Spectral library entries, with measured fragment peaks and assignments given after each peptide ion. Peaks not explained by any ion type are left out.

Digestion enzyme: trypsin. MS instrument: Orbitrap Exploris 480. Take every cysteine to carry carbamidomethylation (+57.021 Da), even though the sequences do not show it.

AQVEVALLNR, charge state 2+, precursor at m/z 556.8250
picco 175.119 int. 24 y_1
picco 182.092 int. 15 b_2-H2O
picco 183.076 int. 4 b_2-NH3
picco 200.103 int. 17 b_2
picco 289.162 int. 9 y_2
picco 402.246 int. 8 y_3
picco 586.368 int. 3 y_5
picco 814.478 int. 8 y_7
picco 913.546 int. 100 y_8
Confidence: very strong

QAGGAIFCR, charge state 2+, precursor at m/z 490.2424
picco 112.087 int. 3 imm. R-NH3
picco 120.081 int. 15 imm. F
picco 158.092 int. 4 y_1-NH3
picco 172.108 int. 13 a_2
picco 175.119 int. 28 y_1
picco 182.092 int. 12 b_2-H2O
picco 183.076 int. 8 b_2-NH3
picco 240.098 int. 4 b_3-NH3
picco 297.119 int. 26 b_4-NH3
picco 318.123 int. 7 y_2-NH3
picco 335.150 int. 9 y_2
picco 367.172 int. 5 b_5-H2O
picco 368.156 int. 10 b_5-NH3
picco 465.191 int. 9 y_3-NH3
picco 480.257 int. 3 b_6-H2O
picco 482.217 int. 56 y_3
picco 595.302 int. 46 y_4
picco 666.338 int. 17 y_5
picco 723.360 int. 18 y_6
picco 780.381 int. 100 y_7
picco 851.417 int. 25 y_8
Confidence: very strong

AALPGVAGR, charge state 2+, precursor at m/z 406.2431
picco 115.086 int. 2 a_2
picco 143.081 int. 5 b_2
picco 155.081 int. 3 PG internal
picco 175.119 int. 3 y_1
picco 211.144 int. 2 LP internal
picco 254.150 int. 2 PGV internal
picco 256.166 int. 1 b_3
picco 303.177 int. 4 y_3
picco 402.245 int. 3 y_4
picco 459.267 int. 19 y_5
picco 539.294 int. 3 y_6-NH3
picco 556.320 int. 100 y_6
picco 669.403 int. 3 y_7
Confidence: very strong

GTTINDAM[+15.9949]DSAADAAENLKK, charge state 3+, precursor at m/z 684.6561
picco 129.102 int. 17 y_1-H2O
picco 141.066 int. 8 b_2-H2O
picco 147.113 int. 9 y_1
picco 159.076 int. 13 b_2
picco 187.144 int. 39 TI-CO internal
picco 215.139 int. 10 TI internal
picco 228.134 int. 6 IN internal
picco 230.077 int. 13 ND internal
picco 242.114 int. 59 b_3-H2O
picco 260.124 int. 8 b_3
picco 263.070 int. 8 M[+15.9949]D internal
picco 275.208 int. 12 y_2
picco 301.114 int. 14 NDA internal
picco 334.107 int. 7 DAM[+15.9949] internal
picco 355.197 int. 10 b_4-H2O
picco 388.291 int. 6 y_3
picco 448.148 int. 7 NDAM[+15.9949] internal
picco 502.334 int. 15 y_4
picco 631.377 int. 18 y_5
picco 702.414 int. 36 y_6
picco 773.450 int. 55 y_7
picco 888.478 int. 73 y_8
picco 959.515 int. 88 y_9
picco 1030.552 int. 58 y_10
picco 1117.583 int. 52 y_11
picco 1214.603 int. 6 y_12-H2O
picco 1232.611 int. 65 y_12
picco 1315.642 int. 8 y_13-CH4SO
picco 1379.647 int. 43 y_13
picco 1386.686 int. 19 y_14-CH4SO
picco 1450.690 int. 40 y_14
picco 1501.712 int. 12 y_15-CH4SO
picco 1565.721 int. 33 y_15
picco 1615.754 int. 37 y_16-CH4SO
picco 1679.750 int. 100 y_16
picco 1728.843 int. 9 y_17-CH4SO
picco 1792.840 int. 21 y_17
picco 1893.885 int. 7 y_18
Confidence: very strong

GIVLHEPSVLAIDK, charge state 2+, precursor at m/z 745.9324
picco 110.071 int. 14 imm. H
picco 129.102 int. 11 y_1-H2O
picco 130.086 int. 7 y_1-NH3
picco 143.118 int. 10 a_2
picco 147.113 int. 15 y_1
picco 171.113 int. 16 b_2
picco 244.129 int. 4 y_2-H2O
picco 251.151 int. 8 LH internal
picco 262.140 int. 24 y_2
picco 267.109 int. 15 HE internal
picco 270.182 int. 34 b_3
picco 350.219 int. 3 VLH internal
picco 375.224 int. 12 y_3
picco 380.193 int. 10 LHE internal
picco 383.264 int. 3 b_4
picco 397.245 int. 3 PSVL internal
picco 446.261 int. 14 y_4
picco 468.281 int. 9 PSVLA internal
picco 479.261 int. 4 VLHE internal
picco 492.329 int. 12 a_5
picco 520.324 int. 19 b_5
picco 559.344 int. 10 y_5
picco 581.367 int. 4 PSVLAI internal
picco 621.371 int. 9 a_6
picco 649.366 int. 43 b_6
picco 658.416 int. 3 y_6
picco 833.452 int. 6 b_8
picco 842.497 int. 91 y_8
picco 904.528 int. 5 a_9
picco 914.510 int. 8 b_9-H2O
picco 932.520 int. 29 b_9
picco 953.530 int. 12 y_9-H2O
picco 971.540 int. 42 y_9
picco 1045.604 int. 19 b_10
picco 1090.595 int. 3 y_10-H2O
picco 1108.599 int. 100 y_10
picco 1116.641 int. 33 b_11
picco 1221.683 int. 37 y_11
picco 1229.725 int. 10 b_12
picco 1320.755 int. 13 y_12
picco 1344.753 int. 7 b_13
picco 1490.856 int. 56 precursor
Confidence: very strong